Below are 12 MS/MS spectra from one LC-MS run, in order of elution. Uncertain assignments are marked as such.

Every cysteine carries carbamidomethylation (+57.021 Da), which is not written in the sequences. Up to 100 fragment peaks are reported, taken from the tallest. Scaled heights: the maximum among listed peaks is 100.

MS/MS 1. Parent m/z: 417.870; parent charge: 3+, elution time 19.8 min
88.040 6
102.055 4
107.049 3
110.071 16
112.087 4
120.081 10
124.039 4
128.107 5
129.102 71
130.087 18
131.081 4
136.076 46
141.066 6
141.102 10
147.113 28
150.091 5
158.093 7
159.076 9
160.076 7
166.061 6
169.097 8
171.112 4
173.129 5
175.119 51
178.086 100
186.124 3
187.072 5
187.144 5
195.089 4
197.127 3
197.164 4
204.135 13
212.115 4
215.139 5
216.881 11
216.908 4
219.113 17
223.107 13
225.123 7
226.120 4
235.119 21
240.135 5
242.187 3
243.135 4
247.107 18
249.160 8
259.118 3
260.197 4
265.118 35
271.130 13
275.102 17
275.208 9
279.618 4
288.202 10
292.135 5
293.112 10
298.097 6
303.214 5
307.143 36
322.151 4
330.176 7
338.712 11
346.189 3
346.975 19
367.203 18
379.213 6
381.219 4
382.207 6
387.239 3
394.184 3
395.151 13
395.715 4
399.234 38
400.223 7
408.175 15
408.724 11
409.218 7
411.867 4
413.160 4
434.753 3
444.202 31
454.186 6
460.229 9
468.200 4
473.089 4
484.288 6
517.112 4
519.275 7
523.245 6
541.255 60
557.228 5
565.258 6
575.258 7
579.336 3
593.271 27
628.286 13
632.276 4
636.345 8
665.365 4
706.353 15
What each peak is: y1 +K 147.113; y2 +K 275.208; y4 +DE 519.275; b2 +(ac)-RF 346.189; b3 +N 460.229; b4 +D 575.258; b5 +G 632.276; y1-H2O 129.102; y1-NH3 130.087; y6-H2O 2+ 330.176; b4-NH3 2+ 279.618; p-H2O 3+ 411.867; imm D 88.040; imm E 102.055; imm R-NH3 112.087; imm F 120.081
Likeliest peptide: (ac)-RFNDGTDEKK - 30%

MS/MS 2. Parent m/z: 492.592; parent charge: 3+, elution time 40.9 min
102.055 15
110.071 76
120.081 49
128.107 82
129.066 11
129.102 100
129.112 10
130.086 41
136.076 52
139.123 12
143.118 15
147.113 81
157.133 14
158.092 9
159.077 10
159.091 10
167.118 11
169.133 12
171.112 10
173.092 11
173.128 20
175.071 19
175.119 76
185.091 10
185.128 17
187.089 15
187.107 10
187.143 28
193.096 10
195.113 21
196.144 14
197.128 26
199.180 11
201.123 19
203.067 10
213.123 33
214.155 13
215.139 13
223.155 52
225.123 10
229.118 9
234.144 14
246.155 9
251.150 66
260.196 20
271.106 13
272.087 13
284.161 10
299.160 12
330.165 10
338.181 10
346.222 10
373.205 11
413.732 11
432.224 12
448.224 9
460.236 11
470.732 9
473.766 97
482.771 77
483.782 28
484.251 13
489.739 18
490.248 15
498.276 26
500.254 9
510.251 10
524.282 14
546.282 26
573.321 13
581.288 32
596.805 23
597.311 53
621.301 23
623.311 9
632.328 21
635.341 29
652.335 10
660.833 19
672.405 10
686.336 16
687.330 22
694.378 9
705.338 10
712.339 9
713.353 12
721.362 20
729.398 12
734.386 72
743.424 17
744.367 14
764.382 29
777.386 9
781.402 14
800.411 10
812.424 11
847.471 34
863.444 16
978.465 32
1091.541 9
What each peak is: y1 +R 175.119; y4 +SHV 498.276; y5 +H 635.341; y6 +E 764.382; y7 +V 863.444; y7 2+ 432.224; y8 +D 978.465; y9 +I 1091.541; y9 2+ 546.282; y10 2+ +T 596.805; y11 2+ +A 632.328; y12 2+ +G 660.833; b2 +(ac)-LG 213.123; b3 +A 284.161; b9 2+ 489.739; y1-NH3 158.092; y11-H2O 2+ 623.311; y12-NH3 2+ 652.335; b2-H2O 195.113; b7-H2O 694.378; a1 128.107; a2 185.128; int TID 330.165; imm E 102.055; imm H 110.071; imm R 129.112
Likeliest peptide: (ac)-LGATIDVEHSHVR - 85%

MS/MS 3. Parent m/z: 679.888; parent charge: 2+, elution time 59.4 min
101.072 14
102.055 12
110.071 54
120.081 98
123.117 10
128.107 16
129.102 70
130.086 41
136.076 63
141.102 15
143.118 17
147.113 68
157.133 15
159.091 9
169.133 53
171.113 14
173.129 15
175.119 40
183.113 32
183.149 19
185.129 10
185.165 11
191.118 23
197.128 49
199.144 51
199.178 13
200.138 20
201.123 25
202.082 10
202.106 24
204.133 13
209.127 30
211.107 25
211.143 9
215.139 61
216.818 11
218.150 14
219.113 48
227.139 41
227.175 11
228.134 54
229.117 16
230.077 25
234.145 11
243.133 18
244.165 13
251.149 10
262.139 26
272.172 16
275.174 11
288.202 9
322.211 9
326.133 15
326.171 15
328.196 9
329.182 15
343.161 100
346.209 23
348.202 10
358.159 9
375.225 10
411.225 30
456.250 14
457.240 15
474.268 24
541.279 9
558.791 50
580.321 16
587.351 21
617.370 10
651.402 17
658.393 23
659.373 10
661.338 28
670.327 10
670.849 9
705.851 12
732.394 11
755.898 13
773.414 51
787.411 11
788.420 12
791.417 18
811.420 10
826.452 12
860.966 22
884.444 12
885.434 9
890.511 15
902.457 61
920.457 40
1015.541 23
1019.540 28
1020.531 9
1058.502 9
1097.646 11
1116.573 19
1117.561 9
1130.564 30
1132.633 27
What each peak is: y1 +K 147.113; y2 +D 262.139; y3 +I 375.225; y7 890.511; y8 +E 1019.540; y9 +L 1132.633; b2 +(+26)-VT 227.139; b6 788.420; b9 +PVI 1097.646; y1-H2O 129.102; y1-NH3 130.086; b2-H2O 209.127; b3-H2O 322.211; a2 199.144; imm E 102.055; imm Y 136.076
Likeliest peptide: (+26)-VTLEYRPVIDK - 75%

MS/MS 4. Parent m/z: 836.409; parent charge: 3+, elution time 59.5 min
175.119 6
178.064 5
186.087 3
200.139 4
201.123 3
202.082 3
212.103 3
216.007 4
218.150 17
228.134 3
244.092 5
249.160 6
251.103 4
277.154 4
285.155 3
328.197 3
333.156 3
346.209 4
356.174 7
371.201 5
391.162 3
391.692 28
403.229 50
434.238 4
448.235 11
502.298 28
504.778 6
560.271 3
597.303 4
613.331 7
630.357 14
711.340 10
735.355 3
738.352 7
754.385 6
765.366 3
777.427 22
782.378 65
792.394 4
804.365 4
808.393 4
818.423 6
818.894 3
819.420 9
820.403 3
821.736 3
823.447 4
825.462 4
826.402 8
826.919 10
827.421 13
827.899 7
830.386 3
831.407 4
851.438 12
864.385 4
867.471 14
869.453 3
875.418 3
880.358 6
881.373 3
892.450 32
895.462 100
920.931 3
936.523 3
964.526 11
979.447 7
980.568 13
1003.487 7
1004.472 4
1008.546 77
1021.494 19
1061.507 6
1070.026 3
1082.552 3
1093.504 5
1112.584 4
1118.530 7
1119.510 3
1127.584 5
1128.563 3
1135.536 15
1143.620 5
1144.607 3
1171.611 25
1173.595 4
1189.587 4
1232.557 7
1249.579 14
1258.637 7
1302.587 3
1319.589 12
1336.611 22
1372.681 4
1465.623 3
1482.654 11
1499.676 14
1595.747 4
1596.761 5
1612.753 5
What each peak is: y2 +AK 218.150; y3 +Q 346.209; y4 +G 403.229; y5 +V 502.298; y6 +Q 630.357; y7 +F 777.427; y8 +D 892.450; y9 +E 1021.494; y10 +N 1135.536; y11 +N 1249.579; y12 +S 1336.611; y13 +Y 1499.676; y14 +I 1612.753; b3 +(+26)-TSR 371.201; b5 +PE 597.303; b6 +N 711.340; b6 2+ 356.174; b7 +A 782.378; b7 2+ 391.692; b8 +I 895.462; b8 2+ 448.235; b9 +I 1008.546; b9 2+ 504.778; b10 +Y 1171.611; b11 +S 1258.637; b12 +N 1372.681; b14 2+ +NE 808.393; y2-H2O 200.139; y2-NH3 201.123; y3-H2O 328.197; y6-NH3 613.331; y8-NH3 875.418; y9-H2O 1003.487; y9-NH3 1004.472; y11-NH3 1232.557; y12-NH3 1319.589; y13-NH3 1482.654; b13-NH3 2+ 735.355; a7 754.385; a8 867.471; a10 1143.620; int NA 186.087; int SN 202.082; int QV 228.134; int EN 244.092; int IY-CO 249.160; int YS 251.103; int IY 277.154; int QVG 285.155; int DFQ 391.162
Likeliest peptide: (+26)-TSRPENAIIYSNNEDFQVGQAK - 80%

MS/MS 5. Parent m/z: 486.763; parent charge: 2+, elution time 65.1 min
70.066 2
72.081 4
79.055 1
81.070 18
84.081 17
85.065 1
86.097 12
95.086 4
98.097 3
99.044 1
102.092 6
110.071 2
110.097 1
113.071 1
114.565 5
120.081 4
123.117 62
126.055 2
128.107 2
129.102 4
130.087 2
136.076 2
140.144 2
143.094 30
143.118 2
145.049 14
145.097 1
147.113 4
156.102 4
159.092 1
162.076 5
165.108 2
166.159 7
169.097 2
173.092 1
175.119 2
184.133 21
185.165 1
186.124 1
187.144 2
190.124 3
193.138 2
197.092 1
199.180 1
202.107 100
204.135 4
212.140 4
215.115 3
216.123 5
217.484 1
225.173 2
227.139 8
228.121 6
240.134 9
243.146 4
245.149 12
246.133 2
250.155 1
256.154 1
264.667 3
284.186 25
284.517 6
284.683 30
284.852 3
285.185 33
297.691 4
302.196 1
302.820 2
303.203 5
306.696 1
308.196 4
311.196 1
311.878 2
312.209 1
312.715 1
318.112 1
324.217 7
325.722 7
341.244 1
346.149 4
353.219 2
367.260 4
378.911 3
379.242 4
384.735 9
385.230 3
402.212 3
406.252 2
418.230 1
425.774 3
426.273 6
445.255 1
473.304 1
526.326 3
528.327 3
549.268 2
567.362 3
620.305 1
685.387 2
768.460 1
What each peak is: y1 +K 147.113; y2 +G 204.135; y3 +V 303.203; y4 +D 418.230; y5 +M 549.268; y6 +A 620.305; b2 +(+26)-VN 240.134; b3 +L 353.219; y1-H2O 129.102; y1-NH3 130.087; y2-H2O 186.124; a1 98.097; a2 212.140; imm V 72.081; imm K-NH3 84.081; imm L/I 86.097
Likeliest peptide: (+26)-VNLAMDVGK - 40%

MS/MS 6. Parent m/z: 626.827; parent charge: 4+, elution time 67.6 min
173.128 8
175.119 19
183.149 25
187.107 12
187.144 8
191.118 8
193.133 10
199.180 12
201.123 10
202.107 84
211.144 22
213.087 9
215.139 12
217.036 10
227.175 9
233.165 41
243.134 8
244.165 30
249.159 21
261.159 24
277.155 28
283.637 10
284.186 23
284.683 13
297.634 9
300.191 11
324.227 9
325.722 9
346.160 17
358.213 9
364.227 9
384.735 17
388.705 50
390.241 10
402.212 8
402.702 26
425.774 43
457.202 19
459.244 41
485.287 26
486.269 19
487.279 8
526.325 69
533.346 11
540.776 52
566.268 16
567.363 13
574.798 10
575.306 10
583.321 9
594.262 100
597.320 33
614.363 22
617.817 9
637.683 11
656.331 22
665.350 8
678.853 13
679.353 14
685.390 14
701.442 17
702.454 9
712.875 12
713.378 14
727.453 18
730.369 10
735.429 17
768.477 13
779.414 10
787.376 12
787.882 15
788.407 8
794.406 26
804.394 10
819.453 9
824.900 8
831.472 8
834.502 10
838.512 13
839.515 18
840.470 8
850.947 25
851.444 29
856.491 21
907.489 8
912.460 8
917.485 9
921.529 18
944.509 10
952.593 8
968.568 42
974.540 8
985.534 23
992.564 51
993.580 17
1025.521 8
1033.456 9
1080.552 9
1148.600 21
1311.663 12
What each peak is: y2 +PK 244.165; y3 +N 358.213; y4 +Q 486.269; y5 +K 614.363; y6 +L 727.453; y6 2+ 364.227; y7 +E 856.491; y8 +E 985.534; y9 +Y 1148.600; y9 2+ 574.798; y10 +Y 1311.663; y10 2+ 656.331; y11 2+ +L 712.875; y12 2+ +Y 794.406; y13 2+ +L 850.947; y14 2+ +L 907.489; y15 3+ +P 637.683; b3 +(ac)-REE 457.202; b4 +H 594.262; b4 2+ 297.634; b5 2+ +P 346.160; b6 +L 804.394; b6 2+ 402.702; b7 +L 917.485; b7 2+ 459.244; b8 +Y 1080.552; b8 2+ 540.776; b9 2+ +L 597.320; b10 2+ +Y 678.853; b12 2+ +YE 824.900; b6-NH3 787.376; a4 566.268; int PLL 324.227; int LLY 390.241; b10 2+ isotope 679.353; y11 2+ isotope 713.378; y13 2+ isotope 851.444
Likeliest peptide: (ac)-REEHPLLYLYYEELKQNPK - 50%

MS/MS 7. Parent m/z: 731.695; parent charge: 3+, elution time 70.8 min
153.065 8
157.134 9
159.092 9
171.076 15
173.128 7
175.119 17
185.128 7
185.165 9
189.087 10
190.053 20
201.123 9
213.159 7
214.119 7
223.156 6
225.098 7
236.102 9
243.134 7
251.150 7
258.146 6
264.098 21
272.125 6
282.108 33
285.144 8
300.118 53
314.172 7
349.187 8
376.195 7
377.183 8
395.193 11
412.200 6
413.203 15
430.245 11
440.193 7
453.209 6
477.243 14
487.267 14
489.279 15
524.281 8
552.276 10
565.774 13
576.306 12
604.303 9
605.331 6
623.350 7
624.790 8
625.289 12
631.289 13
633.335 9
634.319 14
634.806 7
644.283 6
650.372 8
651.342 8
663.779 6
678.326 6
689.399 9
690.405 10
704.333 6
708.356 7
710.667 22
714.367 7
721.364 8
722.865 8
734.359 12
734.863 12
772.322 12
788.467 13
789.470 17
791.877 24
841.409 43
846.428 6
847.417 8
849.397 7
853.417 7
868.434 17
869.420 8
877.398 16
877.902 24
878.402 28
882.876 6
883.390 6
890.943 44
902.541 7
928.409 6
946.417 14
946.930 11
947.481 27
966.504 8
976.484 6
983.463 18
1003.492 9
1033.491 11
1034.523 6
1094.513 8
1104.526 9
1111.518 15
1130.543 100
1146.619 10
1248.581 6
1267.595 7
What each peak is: y1 +R 175.119; y4 +QVS 489.279; y5 +D 604.303; y8 +SAD 877.398; y10 +GV 1033.491; y11 +P 1130.543; y11 2+ 565.774; y12 +H 1267.595; y14 2+ +LS 734.359; y15 2+ +D 791.877; y16 2+ +V 841.409; y17 2+ +V 890.943; y18 2+ +I 947.481; b2 +(ac)-EQ 300.118; b3 +I 413.203; b2-H2O 282.108; b3-H2O 395.193; b6-H2O 708.356; a2 272.125; int VSA 258.146; int VVD 314.172; int DLSH 453.209; y14 2+ isotope 734.863
Likeliest peptide: (ac)-EQIVVDLSHPGVSADDQVSR - 85%

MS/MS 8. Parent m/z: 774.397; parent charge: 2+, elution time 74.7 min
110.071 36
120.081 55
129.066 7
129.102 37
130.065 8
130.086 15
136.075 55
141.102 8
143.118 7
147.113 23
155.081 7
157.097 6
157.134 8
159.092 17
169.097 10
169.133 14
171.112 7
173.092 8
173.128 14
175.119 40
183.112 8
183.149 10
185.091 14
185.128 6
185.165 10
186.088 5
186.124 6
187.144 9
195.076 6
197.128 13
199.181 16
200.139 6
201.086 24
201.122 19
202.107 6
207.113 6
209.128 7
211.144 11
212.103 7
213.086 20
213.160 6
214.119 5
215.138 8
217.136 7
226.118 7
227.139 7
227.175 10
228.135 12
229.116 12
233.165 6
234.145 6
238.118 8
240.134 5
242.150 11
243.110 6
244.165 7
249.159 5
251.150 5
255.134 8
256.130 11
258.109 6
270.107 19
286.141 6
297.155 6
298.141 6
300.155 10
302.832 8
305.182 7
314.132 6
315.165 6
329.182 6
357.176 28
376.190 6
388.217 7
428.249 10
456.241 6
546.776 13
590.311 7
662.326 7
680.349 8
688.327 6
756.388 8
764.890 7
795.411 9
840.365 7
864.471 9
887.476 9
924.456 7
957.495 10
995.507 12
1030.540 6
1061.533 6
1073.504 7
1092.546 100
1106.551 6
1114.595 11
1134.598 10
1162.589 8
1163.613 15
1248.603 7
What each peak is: y1 +R 175.119; y6 795.411; y7 +E 924.456; y9 +PA 1092.546; y9 2+ 546.776; b2 +AE 201.086; b3 +V 300.155; b4 +G 357.176; b5 +V 456.241; a2 173.092; a4 329.182; a5 428.249; int EVG 286.141; int PAE 298.141; imm F 120.081; imm W 159.092
Likeliest peptide: AEVGVPAEFGIW(ox)TR - 70%

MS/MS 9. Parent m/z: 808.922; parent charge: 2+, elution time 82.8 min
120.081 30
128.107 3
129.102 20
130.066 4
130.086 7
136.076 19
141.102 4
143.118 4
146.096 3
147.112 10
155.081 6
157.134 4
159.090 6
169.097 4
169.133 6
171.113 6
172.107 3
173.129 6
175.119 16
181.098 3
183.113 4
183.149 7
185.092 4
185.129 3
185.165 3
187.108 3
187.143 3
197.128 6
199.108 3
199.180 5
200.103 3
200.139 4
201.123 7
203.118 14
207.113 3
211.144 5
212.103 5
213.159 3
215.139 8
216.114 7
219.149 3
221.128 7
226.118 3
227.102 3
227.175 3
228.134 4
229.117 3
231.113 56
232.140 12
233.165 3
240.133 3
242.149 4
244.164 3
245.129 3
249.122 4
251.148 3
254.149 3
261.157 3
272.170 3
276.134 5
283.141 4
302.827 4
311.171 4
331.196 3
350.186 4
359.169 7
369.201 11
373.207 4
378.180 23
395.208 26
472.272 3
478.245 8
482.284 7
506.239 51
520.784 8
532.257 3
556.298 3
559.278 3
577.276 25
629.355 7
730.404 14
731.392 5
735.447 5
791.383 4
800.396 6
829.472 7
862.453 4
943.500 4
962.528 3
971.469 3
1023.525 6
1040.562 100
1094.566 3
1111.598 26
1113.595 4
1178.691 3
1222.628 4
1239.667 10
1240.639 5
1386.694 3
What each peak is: y1 +R 175.119; y2 +G 232.140; y3 +H 369.201; y4 +L 482.284; y5 +F 629.355; y6 +T 730.404; y7 +V 829.472; y9 +PN 1040.562; y9 2+ 520.784; y10 +A 1111.598; y10 2+ 556.298; y11 +Q 1239.667; b2 +(+26)-FG 231.113; b3 +F 378.180; b4 +Q 506.239; b5 +A 577.276; y9-NH3 1023.525; y10-NH3 1094.566; y11-NH3 1222.628; b9-NH3 971.469; a1 146.096; a2 203.118; a3 350.186; a4 478.245; int AP-CO 141.102; int AP 169.097; int QA-CO 172.107; int VT-CO 173.129; int VT-H2O 183.113; int QA 200.103; int VT 201.123; int PN 212.103; int TF-CO 221.128; int FL-CO 233.165; int TF 249.122; int LH 251.148; int FL 261.157; int FQ 276.134; int APN 283.141; int PNV 311.171; imm F 120.081
Likeliest peptide: (+26)-FGFQAPNVTFLHGR - 90%

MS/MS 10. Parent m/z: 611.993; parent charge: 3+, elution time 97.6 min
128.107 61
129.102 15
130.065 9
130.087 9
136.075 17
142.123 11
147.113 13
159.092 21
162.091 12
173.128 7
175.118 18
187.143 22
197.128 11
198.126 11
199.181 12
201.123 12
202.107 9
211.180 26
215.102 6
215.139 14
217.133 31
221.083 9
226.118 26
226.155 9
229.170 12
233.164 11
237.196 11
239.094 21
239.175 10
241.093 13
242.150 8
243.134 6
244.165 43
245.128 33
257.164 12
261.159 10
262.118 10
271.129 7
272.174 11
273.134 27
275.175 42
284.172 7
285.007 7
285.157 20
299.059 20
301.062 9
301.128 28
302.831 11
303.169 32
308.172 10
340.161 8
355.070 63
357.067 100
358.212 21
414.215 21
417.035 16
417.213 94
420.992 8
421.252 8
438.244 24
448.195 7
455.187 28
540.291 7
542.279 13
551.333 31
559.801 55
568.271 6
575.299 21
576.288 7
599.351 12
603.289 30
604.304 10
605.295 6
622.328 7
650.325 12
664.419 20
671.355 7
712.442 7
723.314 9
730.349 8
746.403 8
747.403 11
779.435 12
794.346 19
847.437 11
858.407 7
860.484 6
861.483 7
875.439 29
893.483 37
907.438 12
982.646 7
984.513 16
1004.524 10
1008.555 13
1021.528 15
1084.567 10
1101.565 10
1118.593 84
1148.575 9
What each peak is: y1 +K 147.113; y2 +P 244.165; y4 +GH 438.244; y5 +L 551.333; y6 +L 664.419; y7 +D 779.435; y8 +N 893.483; y10 +PQ 1118.593; y10 2+ 559.801; b2 +(ac)-LF 303.169; b3 +N 417.213; b4 +W 603.289; y1-H2O 129.102; y1-NH3 130.087; y2-H2O 226.155; y10-NH3 1101.565; b2-H2O 285.157; a1 128.107; a2 275.175; a4 575.299; int LGH 308.172; int PQN 340.161; int NWI 414.215; int LLGH 421.252; int FNW 448.195; int PQND 455.187; int PQNDL 568.271; imm W 159.092
Likeliest peptide: (ac)-LFNWIPQNDLLGHPK - 90%

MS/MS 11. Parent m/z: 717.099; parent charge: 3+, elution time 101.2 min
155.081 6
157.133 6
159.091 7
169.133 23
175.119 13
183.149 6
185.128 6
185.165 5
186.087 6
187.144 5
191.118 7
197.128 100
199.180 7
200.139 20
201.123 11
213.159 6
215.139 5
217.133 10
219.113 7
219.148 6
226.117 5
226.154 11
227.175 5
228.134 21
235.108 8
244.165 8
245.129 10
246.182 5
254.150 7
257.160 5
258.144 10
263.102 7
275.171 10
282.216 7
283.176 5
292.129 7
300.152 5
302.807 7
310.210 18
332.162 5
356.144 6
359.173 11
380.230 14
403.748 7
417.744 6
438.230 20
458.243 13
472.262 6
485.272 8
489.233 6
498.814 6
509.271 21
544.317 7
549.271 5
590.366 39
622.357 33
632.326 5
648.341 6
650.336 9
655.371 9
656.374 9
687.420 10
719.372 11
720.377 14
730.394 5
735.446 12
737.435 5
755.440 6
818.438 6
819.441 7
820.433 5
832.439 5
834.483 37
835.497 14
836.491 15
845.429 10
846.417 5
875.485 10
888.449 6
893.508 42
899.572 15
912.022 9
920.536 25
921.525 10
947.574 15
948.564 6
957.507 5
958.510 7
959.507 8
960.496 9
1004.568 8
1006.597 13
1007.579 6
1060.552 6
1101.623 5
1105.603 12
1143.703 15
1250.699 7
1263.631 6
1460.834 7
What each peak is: y2 +QK 275.171; y3 +Y 438.230; y4 +A 509.271; y5 +L 622.357; y6 +I 735.446; y7 +T 836.491; y8 +G 893.508; y9 +L 1006.597; y11 +PF 1250.699; y13 +PL 1460.834; y17 2+ 920.536; b2 +(+26)-LG 197.128; b3 +I 310.210; b9 899.572; b10 2+ +P 498.814; b11 +F 1143.703; y2-H2O 257.160; y2-NH3 258.144; y8-H2O 875.485; y15-H2O 2+ 834.483; y17-NH3 2+ 912.022; a2 169.133; a3 282.216; int PG 155.081; int LA-CO 157.133; int LA 185.128; int TI-CO 187.144; int IL-CO 199.180; int TI 215.139; int PF-CO 217.133; int PK 226.154; int IL 227.175; int AY 235.108; int PF 245.129; int GPK 283.176; int YQ 292.129; int PGPK 380.230; int PGPKPL 590.366
Likeliest peptide: (+26)-LGIPGPKPLPFLGTILAYQK - 85%

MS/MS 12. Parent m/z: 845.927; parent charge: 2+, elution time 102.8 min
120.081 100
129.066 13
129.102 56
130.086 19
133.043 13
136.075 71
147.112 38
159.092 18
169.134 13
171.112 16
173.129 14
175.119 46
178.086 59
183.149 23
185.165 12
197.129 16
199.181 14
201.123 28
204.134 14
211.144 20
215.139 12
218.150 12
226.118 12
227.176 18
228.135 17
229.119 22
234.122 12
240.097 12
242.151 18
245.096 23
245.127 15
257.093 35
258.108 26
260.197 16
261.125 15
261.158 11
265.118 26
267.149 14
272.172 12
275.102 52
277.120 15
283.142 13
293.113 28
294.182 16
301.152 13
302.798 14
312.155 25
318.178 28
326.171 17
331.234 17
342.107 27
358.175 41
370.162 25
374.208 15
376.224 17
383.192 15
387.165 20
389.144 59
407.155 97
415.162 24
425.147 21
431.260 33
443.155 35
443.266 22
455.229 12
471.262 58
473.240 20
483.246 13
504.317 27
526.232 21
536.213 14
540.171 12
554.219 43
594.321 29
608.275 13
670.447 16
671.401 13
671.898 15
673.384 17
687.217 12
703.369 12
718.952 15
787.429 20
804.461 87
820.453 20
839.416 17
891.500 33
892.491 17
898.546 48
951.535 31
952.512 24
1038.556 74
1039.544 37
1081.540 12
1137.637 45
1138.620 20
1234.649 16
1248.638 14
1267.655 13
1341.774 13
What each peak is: y1 +K 147.112; y2 +G 204.134; y3 +N 318.178; y4 +L 431.260; y5 +Y 594.321; y7 +PL 804.461; y8 +F 951.535; y9 +S 1038.556; y10 +V 1137.637; b2 +(ac)-YS 293.113; b3 +N 407.155; b4 +F 554.219; y1-H2O 129.102; y1-NH3 130.086; y3-NH3 301.152; y7-NH3 787.429; y11-NH3 1267.655; b2-H2O 275.102; b3-H2O 389.144; b4-H2O 536.213; a1 178.086; a2 265.118; a4 526.232; int PLY 374.208; imm F 120.081; imm Y 136.075
Likeliest peptide: (ac)-YSNFVSFPLYLNGK - 90%

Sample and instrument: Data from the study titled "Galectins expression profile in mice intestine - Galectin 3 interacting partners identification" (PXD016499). The biological material was derived from Mus musculus. Sample conditions: strain: C57BL/6; material: jejunum enterocytes. The proteins were cleaved with trypsin. Ions fragmented via HCD.